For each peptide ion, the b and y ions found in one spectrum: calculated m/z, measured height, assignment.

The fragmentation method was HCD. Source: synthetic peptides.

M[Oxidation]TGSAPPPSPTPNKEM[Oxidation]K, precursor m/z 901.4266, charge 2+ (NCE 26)
249.090 6 b2
294.148 7 y2
393.144 5 b4
464.181 29 b5
669.840 100 y12²⁺
705.358 6 y13²⁺
762.381 6 y6
777.385 8 y15²⁺
960.482 8 y8
1241.620 20 y11
1338.672 75 y12
1409.709 5 y13

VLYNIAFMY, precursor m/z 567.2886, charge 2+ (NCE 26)
182.081 100 y1
213.160 8 b2
313.122 35 y2
460.190 6 y3
603.350 9 b5
674.387 9 b6
821.456 29 b7
952.496 10 b8

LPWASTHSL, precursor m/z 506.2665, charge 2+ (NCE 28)
110.071 2 imm(H)
132.102 1 y1
211.144 11 b2
219.134 6 y2
356.193 4 y3
397.203 5 b7²⁺
401.198 3 y7²⁺
440.719 21 b8²⁺
449.725 100 y8²⁺
457.241 2 y4
468.261 2 b4
544.273 8 y5
615.310 19 y6
656.340 1 b6
793.399 1 b7
801.389 22 y7
880.431 1 b8
898.442 6 y8

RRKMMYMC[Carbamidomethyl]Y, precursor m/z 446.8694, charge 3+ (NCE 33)
182.081 75 y1
286.676 1 b4²⁺
313.210 2 b2
342.112 16 y2
352.196 9 b5²⁺
433.728 49 b6²⁺
499.248 100 b7²⁺
572.345 1 b4
579.264 23 b8²⁺
703.385 3 b5
866.449 6 b6
997.489 1 b7

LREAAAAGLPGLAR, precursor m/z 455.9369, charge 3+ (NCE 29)
175.119 4 y1
246.156 2 y2
257.161 86 y5²⁺
270.192 1 b2
271.158 1 b5²⁺
306.677 2 b6²⁺
313.703 1 y6²⁺
342.195 3 b7²⁺
359.240 3 y3
370.706 4 b8²⁺
377.732 1 y8²⁺
399.235 1 b3
413.251 1 y9²⁺
416.262 19 y4
427.248 1 b9²⁺
470.272 1 b4
513.314 100 y5
541.309 3 b5
612.346 8 b6
626.398 1 y6
626.860 1 y13²⁺
683.420 6 y7
740.405 50 b8
754.457 1 y8
825.494 8 y9
853.489 11 b9

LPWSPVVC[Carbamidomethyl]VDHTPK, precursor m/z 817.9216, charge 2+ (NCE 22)
211.144 16 b2
244.166 21 y2
345.213 7 y3
397.223 15 b3
482.272 21 y4
484.255 45 b4
576.298 14 y10²⁺
597.299 6 y5
619.814 12 y11²⁺
645.819 3 b11²⁺
696.342 24 b12²⁺
712.853 70 y12²⁺
761.380 100 y13²⁺
779.445 6 b7
856.398 13 y7
955.467 12 y8
1151.588 71 y10
1153.571 18 b10
1238.620 27 y11
1290.630 6 b11
1391.678 24 b12
1424.699 21 y12

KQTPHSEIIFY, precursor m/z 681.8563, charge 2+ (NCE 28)
182.081 25 y1
257.161 3 b2
329.150 80 y2
358.208 9 b3
404.701 43 b7²⁺
442.234 4 y3
461.243 100 b8²⁺
517.785 68 b9²⁺
591.319 50 b10²⁺
592.320 4 b5
808.395 12 b7
921.479 40 b8
1005.504 3 y8
1034.563 67 b9
1181.631 7 b10

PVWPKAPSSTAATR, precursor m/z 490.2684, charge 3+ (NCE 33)
175.119 10 y1
197.128 45 b2
209.624 1 y4²⁺
260.148 1 y5²⁺
276.167 4 y2
304.681 1 b5²⁺
340.200 2 b6²⁺
347.204 15 y3
383.208 14 b3
388.726 1 b7²⁺
395.706 29 y8²⁺
418.241 25 y4
431.225 5 y9²⁺
432.242 1 b8²⁺
480.261 4 b4
495.272 19 y10²⁺
519.289 20 y5
526.282 2 b10²⁺
543.799 52 y11²⁺
597.319 2 b12²⁺
606.321 28 y6
608.355 2 b5
636.838 38 y12²⁺
679.393 8 b6
686.373 4 y13²⁺
693.353 31 y7
790.405 100 y8
861.442 50 y9
989.537 12 y10
1086.590 12 y11

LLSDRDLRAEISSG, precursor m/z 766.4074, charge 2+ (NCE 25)
227.175 6 b2
485.277 13 b8²⁺
520.796 7 b9²⁺
552.294 91 y10²⁺
585.317 22 b10²⁺
641.859 12 b11²⁺
685.375 6 b12²⁺
700.362 100 b6
728.891 21 b13²⁺
832.452 91 y8

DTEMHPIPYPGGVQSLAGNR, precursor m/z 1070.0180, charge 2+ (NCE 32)
175.119 3 y1
217.082 2 b2
289.162 1 y2
346.124 19 b3
346.183 2 y3
417.220 4 y4
477.165 5 b4
528.283 11 y11²⁺
530.305 2 y5
609.815 1 y12²⁺
614.224 55 b5
617.337 3 y6
658.341 6 y13²⁺
711.277 16 b6
714.883 2 y14²⁺
745.395 3 y7
763.410 3 y15²⁺
824.361 27 b7
831.939 8 y16²⁺
844.464 1 y8
897.459 3 y17²⁺
901.485 2 y9
958.506 3 y10
961.981 1 y18²⁺
1012.505 4 y19²⁺
1055.559 31 y11
1084.477 6 b9
1218.623 5 y12
1238.551 1 b11
1315.675 100 y13
1394.641 1 b13
1428.759 9 y14
1525.812 91 y15
1662.871 3 y16
1793.853 1 b17
1793.911 1 y17
1850.874 1 b18

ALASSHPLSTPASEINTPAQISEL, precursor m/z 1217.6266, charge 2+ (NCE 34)
185.128 18 b2
567.289 100 b6
567.301 100 b12²⁺
664.341 28 b7
757.409 92 y7
777.425 48 b8
839.426 30 b17²⁺
864.457 45 b9
923.471 21 b19²⁺
965.505 91 b10
1133.595 41 b12
1220.627 24 b13
1349.670 95 b14
1462.754 65 b15
1576.797 50 b16
1677.844 47 b17

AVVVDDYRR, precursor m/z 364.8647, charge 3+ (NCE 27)
171.113 12 b2
175.119 8 y1
247.645 27 y3²⁺
270.181 1 b3
305.159 17 y4²⁺
331.220 1 y2
362.672 7 y5²⁺
412.206 29 y6²⁺
461.741 100 y7²⁺
494.283 3 y3
511.275 7 y8²⁺
609.310 2 y4
724.337 3 y5
823.406 1 y6